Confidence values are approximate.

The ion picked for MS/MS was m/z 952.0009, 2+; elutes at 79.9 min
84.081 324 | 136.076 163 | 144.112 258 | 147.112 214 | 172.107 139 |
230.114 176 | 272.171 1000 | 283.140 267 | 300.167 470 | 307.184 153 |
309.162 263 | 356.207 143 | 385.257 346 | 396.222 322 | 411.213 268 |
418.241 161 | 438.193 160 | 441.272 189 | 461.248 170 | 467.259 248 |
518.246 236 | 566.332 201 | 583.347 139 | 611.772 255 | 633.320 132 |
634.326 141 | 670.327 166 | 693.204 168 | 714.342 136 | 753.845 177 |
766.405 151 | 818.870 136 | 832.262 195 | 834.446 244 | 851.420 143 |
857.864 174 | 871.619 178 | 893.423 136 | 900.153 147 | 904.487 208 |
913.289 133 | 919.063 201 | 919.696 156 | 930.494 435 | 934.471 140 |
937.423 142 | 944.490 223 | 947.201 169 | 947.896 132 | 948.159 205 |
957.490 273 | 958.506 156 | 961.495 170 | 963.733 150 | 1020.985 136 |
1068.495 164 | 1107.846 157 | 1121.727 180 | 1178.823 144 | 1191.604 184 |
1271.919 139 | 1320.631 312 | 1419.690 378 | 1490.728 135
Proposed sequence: K(+43.01)QLAVEAYADSVEALPR
Conf.: 0.85
Lower-ranked matches: (+43.01)-KQLAVEAYADSVEALPR (0.05)
The peaks do not settle the modification site.
Modified residues: carbamylation on K1
Formula: C83H135N23O28
Calculated mass: 1901.9847 Da
Precursor error: +1.3 ppm
Cleavages seen: 8 of 16
Measured neutral mass: 1901.987 Da
Ion assignments (best match):
84.081 324 "none" | 136.076 163 "imm Y" | 144.112 258 "a1" | 147.112 214 "none" | 172.107 139 "none" |
230.114 176 "none" | 272.171 1000 "y2" | 283.140 267 "b2-NH3" | 300.167 470 "b2" | 307.184 153 "none" |
309.162 263 "none" | 356.207 143 "none" | 385.257 346 "y3" | 396.222 322 "b3-NH3" | 411.213 268 "none" |
418.241 161 "none" | 438.193 160 "none" | 441.272 189 "none" | 461.248 170 "none" | 467.259 248 "b4-NH3" |
518.246 236 "none" | 566.332 201 "b5-NH3" | 583.347 139 "b5" | 611.772 255 "none" | 633.320 132 "none" |
634.326 141 "none" | 670.327 166 "none" | 693.204 168 "none" | 714.342 136 "none" | 753.845 177 "none" |
766.405 151 "b7-NH3" | 818.870 136 "none" | 832.262 195 "none" | 834.446 244 "none" | 851.420 143 "none" |
857.864 174 "none" | 871.619 178 "none" | 893.423 136 "none" | 900.153 147 "none" | 904.487 208 "none" |
913.289 133 "none" | 919.063 201 "none" | 919.696 156 "none" | 930.494 435 "none" | 934.471 140 "none" |
937.423 142 "none" | 944.490 223 "none" | 947.201 169 "none" | 947.896 132 "none" | 948.159 205 "none" |
957.490 273 "y9" | 958.506 156 "none" | 961.495 170 "none" | 963.733 150 "none" | 1020.985 136 "none" |
1068.495 164 "none" | 1107.846 157 "none" | 1121.727 180 "none" | 1178.823 144 "none" | 1191.604 184 "y11" |
1271.919 139 "none" | 1320.631 312 "y12" | 1419.690 378 "y13" | 1490.728 135 "y14"

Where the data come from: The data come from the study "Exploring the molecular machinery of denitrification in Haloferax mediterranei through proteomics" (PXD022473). Material from Haloferax mediterranei ATCC 33500 was analysed. Sample details: strain: R-4 (ATCC 33500); material: membrane fraction (detergent micelles); genotype: wild type; treatment: anaerobic with 50 mM nitrate (denitrifying); time: 6 days anaerobic incubation; medium: 20% salt water with 0.5% yeast extract; extract: Triton X-100 solubilised membrane proteins; method: reversed-phase peptide LC, positive ESI QTOF, Auto MS/MS. The protease here was trypsin. Ion dissociation was performed by CID.